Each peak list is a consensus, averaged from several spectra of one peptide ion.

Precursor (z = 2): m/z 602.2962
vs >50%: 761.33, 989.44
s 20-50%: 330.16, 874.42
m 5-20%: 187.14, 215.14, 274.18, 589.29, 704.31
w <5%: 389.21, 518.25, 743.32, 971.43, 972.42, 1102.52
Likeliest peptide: TIDLGDAEDVR
Estimated probability: 0.99
Lower-ranked matches: none
Mods: none | Formula: C49H82N14O21 | Bonds covered: 9 of 10 | Order not fixed by the main ion series: V10-R11
Annotation:
* 274.18 = y2
* 389.21 = y3
* 518.25 = y4
* 589.29 = y5
* 704.31 = y6
* 761.33 = y7
* 874.42 = y8
* 989.44 = y9
* 1102.52 = y10
* 215.14 = b2
* 330.16 = b3
* 743.32 = y7-H2O
* 971.43 = y9-H2O
* 972.42 = y9-NH3
* 187.14 = a2

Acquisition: The specimen is from Zea mays. Spectra were acquired by CID fragmentation.